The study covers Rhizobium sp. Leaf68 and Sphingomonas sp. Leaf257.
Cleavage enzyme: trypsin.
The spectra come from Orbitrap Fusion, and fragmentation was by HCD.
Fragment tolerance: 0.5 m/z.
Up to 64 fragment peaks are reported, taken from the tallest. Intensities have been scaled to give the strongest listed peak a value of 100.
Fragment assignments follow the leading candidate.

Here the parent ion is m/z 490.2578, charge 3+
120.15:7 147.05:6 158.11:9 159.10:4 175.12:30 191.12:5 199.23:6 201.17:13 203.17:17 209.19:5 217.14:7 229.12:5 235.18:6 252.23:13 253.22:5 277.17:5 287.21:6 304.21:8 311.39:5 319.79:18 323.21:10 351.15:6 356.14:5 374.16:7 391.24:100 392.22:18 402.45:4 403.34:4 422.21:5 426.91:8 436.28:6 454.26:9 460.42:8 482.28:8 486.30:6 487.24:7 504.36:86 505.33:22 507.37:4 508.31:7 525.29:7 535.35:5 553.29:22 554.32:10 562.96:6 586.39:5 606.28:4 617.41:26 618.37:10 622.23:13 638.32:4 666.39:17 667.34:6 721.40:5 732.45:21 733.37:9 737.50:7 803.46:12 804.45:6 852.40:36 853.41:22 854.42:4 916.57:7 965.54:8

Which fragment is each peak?
* 175.12 = y1 +R
* 304.21 = y2 +E
* 391.24 = y3 +S
* 504.36 = y4 +L
* 617.41 = y5 +L
* 732.45 = y6 +D
* 803.46 = y7 +A
* 402.45 = y7++
* 916.57 = y8 +L
* 562.96 = y10++ +HA
* 482.28 = b4
* 553.29 = b5 +A
* 277.17 = b5++
* 666.39 = b6 +L
* 737.50 = b7 +A
* 852.40 = b8 +D
* 426.91 = b8++
* 965.54 = b9 +L
* 158.11 = y1-NH3
* 287.21 = y2-NH3
* 486.30 = y4-H2O
* 487.24 = y4-NH3
* 535.35 = b5-H2O
* 203.17 = a2
* 454.26 = a4
* 525.29 = a5
* 392.22 = y3 iso1
* 505.33 = y4 iso1
* 554.32 = b5 iso1
* 618.37 = y5 iso1
* 667.34 = b6 iso1
* 733.37 = y6 iso1
* 804.45 = y7 iso1
* 853.41 = b8 iso1

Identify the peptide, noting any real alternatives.
1. MVNHALADLLSER (0.99)

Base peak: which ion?
The ion at m/z 391.24 is y3, corresponding to the last 3 residues (SER), charge 1+.

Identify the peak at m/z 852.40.
Peak at m/z 852.40, assigned b8: the first 8 residues (MVNHALAD), charge 1+.